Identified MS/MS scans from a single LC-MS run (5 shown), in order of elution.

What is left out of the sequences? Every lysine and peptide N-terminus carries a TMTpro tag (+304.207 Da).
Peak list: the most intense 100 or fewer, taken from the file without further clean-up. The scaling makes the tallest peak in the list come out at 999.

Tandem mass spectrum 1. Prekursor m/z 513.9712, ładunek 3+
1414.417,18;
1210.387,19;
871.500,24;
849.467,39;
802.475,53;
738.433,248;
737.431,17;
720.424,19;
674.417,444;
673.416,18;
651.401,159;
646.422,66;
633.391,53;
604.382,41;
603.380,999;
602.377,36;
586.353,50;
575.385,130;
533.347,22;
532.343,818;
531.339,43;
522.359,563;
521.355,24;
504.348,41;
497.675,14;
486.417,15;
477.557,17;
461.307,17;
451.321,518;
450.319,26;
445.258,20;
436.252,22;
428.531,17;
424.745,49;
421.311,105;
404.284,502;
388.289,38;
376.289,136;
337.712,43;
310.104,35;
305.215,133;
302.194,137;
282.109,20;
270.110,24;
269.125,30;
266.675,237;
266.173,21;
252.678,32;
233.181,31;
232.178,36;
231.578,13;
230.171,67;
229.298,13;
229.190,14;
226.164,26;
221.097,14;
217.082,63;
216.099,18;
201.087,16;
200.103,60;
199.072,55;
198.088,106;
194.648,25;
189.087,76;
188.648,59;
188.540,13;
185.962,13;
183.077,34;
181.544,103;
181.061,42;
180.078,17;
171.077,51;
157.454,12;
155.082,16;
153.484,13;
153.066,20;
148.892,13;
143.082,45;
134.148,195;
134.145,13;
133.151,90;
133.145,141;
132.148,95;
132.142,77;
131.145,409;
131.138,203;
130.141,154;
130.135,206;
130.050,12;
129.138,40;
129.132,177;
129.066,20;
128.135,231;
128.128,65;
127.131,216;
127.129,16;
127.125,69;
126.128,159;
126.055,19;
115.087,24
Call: VQAAQSEAK
Probability correct: 0.99
Alternatives: none
PTMs: only the fixed ones
Explained intensity: 83%
Source protein: MICOS complex subunit Mic60 (Immt, Q8CAQ8)
Measured neutral mass: 1538.892 Da
Peak assignments: b3 at 603.380 | b2 at 532.343 | y2 at 522.359 | y1 at 451.321 | b1 at 404.284 | b4 at 674.417 | tag reporter at 131.145 | y4 at 738.433 | tag reporter at 128.135 | tag reporter at 127.131 | tag reporter at 130.135 | tag reporter at 131.138 | tag reporter at 134.148 | tag reporter at 129.132 | y3 at 651.401 | tag reporter at 126.128 | tag reporter at 130.141 | tag reporter at 133.145 | a1 at 376.289 | whole tag at 305.215 | a3 at 575.385 | int QS-H2O at 198.088 | tag reporter at 132.148 | tag reporter at 133.151 | tag reporter at 132.142 | int SE-CO at 189.087 | tag reporter at 127.125 | a4 at 646.422 | tag reporter at 128.128 | int SE at 217.082 | int QA at 200.103 | int SE-H2O at 199.072 | b5 at 802.475 | y3-H2O at 633.391 | b3-NH3 at 586.353 | y5-H2O^2 at 424.745 | int AA at 143.082 | a2 at 504.348 | b3 iso1 at 604.382 | tag reporter at 129.138 | y5-NH3 at 849.467 | int EA-H2O at 183.077 | y1^2 at 226.164 | int AA-CO at 115.087 | b6-H2O at 871.500 | b2 iso1 at 533.347 | y4-H2O at 720.424 | int QS at 216.099 | int EA at 201.087 | tag reporter at 127.129 | tag reporter at 134.145

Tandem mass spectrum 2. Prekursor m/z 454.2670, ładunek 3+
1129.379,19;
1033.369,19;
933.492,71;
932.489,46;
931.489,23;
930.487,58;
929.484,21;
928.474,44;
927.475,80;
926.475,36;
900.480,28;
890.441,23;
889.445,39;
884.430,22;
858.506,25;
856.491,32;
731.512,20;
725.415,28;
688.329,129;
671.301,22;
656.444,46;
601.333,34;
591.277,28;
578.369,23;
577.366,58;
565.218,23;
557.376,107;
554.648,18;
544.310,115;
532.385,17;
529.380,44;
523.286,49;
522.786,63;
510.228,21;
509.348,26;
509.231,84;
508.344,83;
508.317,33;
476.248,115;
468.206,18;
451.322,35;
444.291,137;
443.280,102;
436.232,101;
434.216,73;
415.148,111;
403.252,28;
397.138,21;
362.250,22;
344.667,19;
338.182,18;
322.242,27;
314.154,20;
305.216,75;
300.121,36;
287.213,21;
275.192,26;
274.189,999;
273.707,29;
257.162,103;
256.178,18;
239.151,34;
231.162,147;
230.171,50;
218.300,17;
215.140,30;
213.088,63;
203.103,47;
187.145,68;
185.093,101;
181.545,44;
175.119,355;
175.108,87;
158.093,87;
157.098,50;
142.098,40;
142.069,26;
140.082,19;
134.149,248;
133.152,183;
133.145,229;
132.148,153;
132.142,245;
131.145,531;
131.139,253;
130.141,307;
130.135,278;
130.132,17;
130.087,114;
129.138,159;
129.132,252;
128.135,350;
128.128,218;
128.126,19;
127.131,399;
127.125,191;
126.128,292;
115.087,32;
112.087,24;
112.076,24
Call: RLVPDSDVR
Probability correct: 0.99
Alternatives: none
PTMs: only the fixed ones
Explained intensity: 75%
Source protein: Hexokinase-1 (Hk1, P17710)
Measured neutral mass: 1359.779 Da
Peak assignments: y2 at 274.189 | tag reporter at 131.145 | tag reporter at 127.131 | y1 at 175.119 | tag reporter at 128.135 | tag reporter at 130.141 | tag reporter at 126.128 | tag reporter at 130.135 | tag reporter at 131.139 | tag reporter at 129.132 | tag reporter at 134.149 | tag reporter at 132.142 | tag reporter at 133.145 | tag reporter at 128.128 | tag reporter at 127.125 | tag reporter at 133.152 | tag reporter at 129.138 | tag reporter at 132.148 | b1^2 at 231.162 | y6 at 688.329 | y4 at 476.248 | b7^2 at 544.310 | int PDSD at 415.148 | b2-NH3 at 557.376 | y2-NH3 at 257.162 | b5^2 at 443.280 | int PD-CO at 185.093 | y1-NH3 at 158.093 | whole tag at 305.216 | int PD at 213.088 | b3-NH3 at 656.444 | int PDS at 300.121 | y5 at 591.277 | y8 at 900.480 | y2 iso1 at 275.192 | Imm-R-NH3 at 112.087 | y6-NH3 at 671.301 | y6^2 at 344.667 | tag reporter at 128.126 | y2-H2O at 256.178 | tag reporter at 130.132

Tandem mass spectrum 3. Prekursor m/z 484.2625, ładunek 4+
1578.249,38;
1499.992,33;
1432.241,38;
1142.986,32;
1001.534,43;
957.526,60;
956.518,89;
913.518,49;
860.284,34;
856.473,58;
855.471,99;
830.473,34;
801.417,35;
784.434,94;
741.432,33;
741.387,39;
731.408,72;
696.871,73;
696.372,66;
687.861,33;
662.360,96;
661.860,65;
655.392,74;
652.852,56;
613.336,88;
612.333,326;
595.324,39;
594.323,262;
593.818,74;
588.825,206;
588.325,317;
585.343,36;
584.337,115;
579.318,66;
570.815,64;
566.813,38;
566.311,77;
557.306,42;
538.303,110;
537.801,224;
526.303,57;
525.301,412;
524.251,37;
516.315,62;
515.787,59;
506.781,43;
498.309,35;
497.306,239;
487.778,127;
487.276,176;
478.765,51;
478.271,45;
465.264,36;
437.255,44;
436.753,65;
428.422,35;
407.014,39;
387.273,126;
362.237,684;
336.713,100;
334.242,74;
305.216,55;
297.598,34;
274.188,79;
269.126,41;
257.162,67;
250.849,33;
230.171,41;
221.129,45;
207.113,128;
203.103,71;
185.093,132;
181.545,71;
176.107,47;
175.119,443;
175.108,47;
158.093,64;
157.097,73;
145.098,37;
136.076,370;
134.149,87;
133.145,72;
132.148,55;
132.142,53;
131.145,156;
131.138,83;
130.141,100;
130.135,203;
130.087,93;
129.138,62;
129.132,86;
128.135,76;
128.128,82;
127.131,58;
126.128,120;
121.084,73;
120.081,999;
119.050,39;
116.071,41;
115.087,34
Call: GYSFTTTAEREIVR
Probability correct: 0.99
Alternatives: none
PTMs: only the fixed ones
Explained intensity: 83%
Measured neutral mass: 1933.021 Da
Peak assignments: Imm-F at 120.081 | b1 at 362.237 | y1 at 175.119 | b2 at 525.301 | Imm-Y at 136.076 | b3 at 612.333 | y10^2 at 588.325 | b3-H2O at 594.323 | a2 at 497.306 | y9^2 at 537.801 | y10^2 iso1 at 588.825 | tag reporter at 130.135 | y8^2 at 487.276 | tag reporter at 131.145 | int TT-H2O at 185.093 | y8^2 iso1 at 487.778 | y3 at 387.273 | tag reporter at 126.128 | a3 at 584.337 | y9^2 iso1 at 538.303 | y5^2 at 336.713 | tag reporter at 130.141 | y7-NH3 at 855.471 | y11^2 iso1 at 662.360 | y6-NH3 at 784.434 | y8-NH3 at 956.518 | b3 iso1 at 613.336 | tag reporter at 134.149 | tag reporter at 129.132 | tag reporter at 131.138 | tag reporter at 128.128 | y2 at 274.188 | tag reporter at 128.135 | y5-NH3 at 655.392 | a1 at 334.242 | y12-H2O^2 iso1 at 696.871 | Imm-F iso1 at 121.084 | tag reporter at 133.145 | int TT at 203.103 | y2-NH3 at 257.162 | y12-H2O^2 at 696.372 | y10-H2O^2 at 579.318 | y11^2 at 661.860 | y7^2 at 436.753 | y1-NH3 at 158.093 | tag reporter at 129.138 | y4 at 516.315 | y8-NH3 iso1 at 957.526 | tag reporter at 127.131 | y7-NH3 iso1 at 856.473 | b2 iso1 at 526.303 | y11-H2O^2 at 652.852 | whole tag at 305.216 | tag reporter at 132.148 | tag reporter at 132.142 | y8-NH3^2 at 478.765 | int TT-CO at 175.108 | y8-H2O^2 at 478.271 | y7^2 iso1 at 437.255 | b4-H2O at 741.387 | b3-H2O iso1 at 595.324 | a3 iso1 at 585.343 | y4-H2O at 498.309

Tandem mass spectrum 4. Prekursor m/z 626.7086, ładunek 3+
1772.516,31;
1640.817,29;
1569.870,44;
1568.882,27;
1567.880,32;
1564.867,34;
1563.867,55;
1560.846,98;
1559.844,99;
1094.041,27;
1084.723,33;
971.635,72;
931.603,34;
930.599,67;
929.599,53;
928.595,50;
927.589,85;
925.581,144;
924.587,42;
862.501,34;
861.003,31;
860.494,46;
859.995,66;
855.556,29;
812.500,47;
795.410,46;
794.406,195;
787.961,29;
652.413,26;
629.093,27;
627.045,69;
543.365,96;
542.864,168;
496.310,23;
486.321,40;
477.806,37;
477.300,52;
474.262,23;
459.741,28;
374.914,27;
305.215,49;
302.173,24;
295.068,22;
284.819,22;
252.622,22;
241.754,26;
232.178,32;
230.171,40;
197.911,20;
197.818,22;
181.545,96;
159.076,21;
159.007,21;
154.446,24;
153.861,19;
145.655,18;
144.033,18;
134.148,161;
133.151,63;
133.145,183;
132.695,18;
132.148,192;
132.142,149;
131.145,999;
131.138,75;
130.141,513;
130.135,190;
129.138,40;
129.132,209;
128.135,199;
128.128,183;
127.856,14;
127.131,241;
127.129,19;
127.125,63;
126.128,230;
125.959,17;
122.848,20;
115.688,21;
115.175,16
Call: TAVCDIPPRGLK
Probability correct: 0.90
Alternatives: none
PTMs: only the fixed ones
Explained intensity: 69%
Measured neutral mass: 1877.104 Da
Peak assignments: tag reporter at 131.145 | tag reporter at 130.141 | tag reporter at 127.131 | tag reporter at 126.128 | tag reporter at 129.132 | tag reporter at 128.135 | b5 at 794.406 | tag reporter at 132.148 | tag reporter at 130.135 | tag reporter at 128.128 | tag reporter at 133.145 | y7^2 at 542.864 | tag reporter at 134.148 | tag reporter at 132.142 | y7^2 iso1 at 543.365 | tag reporter at 131.138 | y6 at 971.635 | tag reporter at 127.125 | tag reporter at 133.151 | b2 at 477.300 | whole tag at 305.215 | b5 iso1 at 795.410 | tag reporter at 129.138 | y6^2 at 486.321 | y7 at 1084.723 | tag reporter at 127.129

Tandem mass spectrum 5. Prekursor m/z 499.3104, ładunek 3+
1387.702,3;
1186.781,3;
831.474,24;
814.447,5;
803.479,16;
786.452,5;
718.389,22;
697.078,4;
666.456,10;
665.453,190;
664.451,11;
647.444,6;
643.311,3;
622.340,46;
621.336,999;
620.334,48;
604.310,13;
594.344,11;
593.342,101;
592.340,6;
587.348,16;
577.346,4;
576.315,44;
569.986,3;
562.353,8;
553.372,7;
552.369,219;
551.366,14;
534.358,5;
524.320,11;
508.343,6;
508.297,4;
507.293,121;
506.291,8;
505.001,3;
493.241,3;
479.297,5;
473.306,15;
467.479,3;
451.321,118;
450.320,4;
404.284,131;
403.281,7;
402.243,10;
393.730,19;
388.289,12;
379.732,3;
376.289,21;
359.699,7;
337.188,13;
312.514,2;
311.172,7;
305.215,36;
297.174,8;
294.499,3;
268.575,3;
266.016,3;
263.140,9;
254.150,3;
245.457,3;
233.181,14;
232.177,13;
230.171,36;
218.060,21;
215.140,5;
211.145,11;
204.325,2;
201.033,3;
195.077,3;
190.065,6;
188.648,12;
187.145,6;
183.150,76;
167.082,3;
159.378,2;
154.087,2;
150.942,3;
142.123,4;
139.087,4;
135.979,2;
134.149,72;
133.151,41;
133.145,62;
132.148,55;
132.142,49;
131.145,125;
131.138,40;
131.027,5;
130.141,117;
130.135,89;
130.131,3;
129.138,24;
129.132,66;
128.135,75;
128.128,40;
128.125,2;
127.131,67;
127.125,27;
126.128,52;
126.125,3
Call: VCNPIITK
Probability correct: 0.99
Alternatives: none
PTMs: only the fixed ones
Explained intensity: 88%
Source protein: Heat shock cognate 71 kDa protein (Hspa8, P63017)
Measured neutral mass: 1494.909 Da
Peak assignments: b3 at 621.336 | y2 at 552.369 | y3 at 665.453 | b1 at 404.284 | tag reporter at 131.145 | b2 at 507.293 | y1 at 451.321 | tag reporter at 130.141 | a3 at 593.342 | tag reporter at 130.135 | int PI-CO at 183.150 | tag reporter at 128.135 | tag reporter at 134.149 | tag reporter at 127.131 | tag reporter at 129.132 | tag reporter at 133.145 | tag reporter at 132.148 | tag reporter at 126.128 | tag reporter at 132.142 | b3 iso1 at 622.340 | tag reporter at 133.151 | tag reporter at 128.128 | tag reporter at 131.138 | whole tag at 305.215 | tag reporter at 127.125 | b5 at 831.474 | tag reporter at 129.138 | b4 at 718.389 | int CN at 218.060 | a1 at 376.289 | a5 at 803.479 | b3-NH3 at 604.310 | int PI at 211.145 | a3 iso1 at 594.344 | y3 iso1 at 666.456 | y2 iso1 at 553.372 | int CN-CO at 190.065 | int IT-CO at 187.145 | y3-H2O at 647.444 | int IT at 215.140 | y2-H2O at 534.358 | b5-NH3 at 814.447 | a2 at 479.297 | b2 iso1 at 508.297 | tag reporter at 130.131 | tag reporter at 126.125 | tag reporter at 128.125

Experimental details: Organism(s): Mus musculus. The study asks whether chronic fluoxetine treatment in young adulthood changes the synaptic proteome of the cerebral cortex in the Ts65Dn Down syndrome mouse model compared with euploid littermates. Male trisomic and euploid mice received fluoxetine or water from 28 to 88 days of age (4 per group), and synaptic fractions were compared by multiplexed quantitative proteomics. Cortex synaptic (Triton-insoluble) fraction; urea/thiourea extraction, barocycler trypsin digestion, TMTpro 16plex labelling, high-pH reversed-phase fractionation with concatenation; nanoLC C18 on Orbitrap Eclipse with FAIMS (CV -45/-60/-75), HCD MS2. Conditions of this sample: strain: Ts65Dn x B6C3F1 offspring; material: cerebral cortex synaptic fraction; extract: Triton-insoluble synaptic fraction. Enzymatic digestion was performed using trypsin.